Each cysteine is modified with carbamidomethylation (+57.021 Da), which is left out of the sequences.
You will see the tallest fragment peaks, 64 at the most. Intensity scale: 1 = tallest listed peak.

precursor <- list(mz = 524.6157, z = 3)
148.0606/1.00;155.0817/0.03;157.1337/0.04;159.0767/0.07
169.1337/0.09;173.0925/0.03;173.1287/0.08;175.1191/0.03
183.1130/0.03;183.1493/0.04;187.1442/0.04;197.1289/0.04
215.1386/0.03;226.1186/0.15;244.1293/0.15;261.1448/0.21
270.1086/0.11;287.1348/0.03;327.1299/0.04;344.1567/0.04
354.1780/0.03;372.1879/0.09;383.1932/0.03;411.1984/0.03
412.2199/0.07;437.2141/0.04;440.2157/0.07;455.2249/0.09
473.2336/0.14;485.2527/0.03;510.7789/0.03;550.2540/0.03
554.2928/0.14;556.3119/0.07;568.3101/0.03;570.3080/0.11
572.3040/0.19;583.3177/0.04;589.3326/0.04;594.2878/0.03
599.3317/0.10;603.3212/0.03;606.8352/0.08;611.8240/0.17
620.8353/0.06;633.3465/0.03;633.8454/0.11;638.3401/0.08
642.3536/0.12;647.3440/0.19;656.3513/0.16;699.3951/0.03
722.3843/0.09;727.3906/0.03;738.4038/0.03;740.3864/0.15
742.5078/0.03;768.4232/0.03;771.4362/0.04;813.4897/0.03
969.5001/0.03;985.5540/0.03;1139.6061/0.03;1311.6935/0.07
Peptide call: GADKTVKGPDGLTALE - 99%
PTMs: none
Elemental formula: C67H114N18O25
Theoretical neutral mass: 1570.8203 Da
Matched intensity: 65%
Bonds covered: 9 of 15
Source protein: Myotrophin (Mtpn, P62774)
Protein's organism: Mus musculus
Observed mass: 1570.825 Da
Residues the ladder does not order: G1-A2, D3-K4, K7-D10, G11-L12
Peak assignments: 148.0606 -> y1+; 261.1448 -> y2+; 722.3843 -> y14++; 372.1879 -> b4+; 473.2336 -> b5+; 572.3040 -> b6+; 969.5001 -> b10+; 485.2527 -> b10++; 1139.6061 -> b12+; 570.3080 -> b12++; 620.8353 -> b13++; 1311.6935 -> b14+; 656.3513 -> b14++; 354.1780 -> b4-H2O+; 455.2249 -> b5-H2O+; 554.2928 -> b6-H2O+; 740.3864 -> b8-NH3+; 611.8240 -> b13-H2O++; 647.3440 -> b14-H2O++; 155.0817 -> internal GP; 173.0925 -> internal TA; 187.1442 -> internal LT-CO; 197.1289 -> internal LT-H2O; 215.1386 -> internal LT; 244.1293 -> internal DK; 270.1086 -> internal GPD; 327.1299 -> internal GPDG; 383.1932 -> internal PDGL

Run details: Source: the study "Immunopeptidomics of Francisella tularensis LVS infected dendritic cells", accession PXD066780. Keep in mind that nobody digested this sample with a protease before measuring it. These spectra were measured on Q Exactive.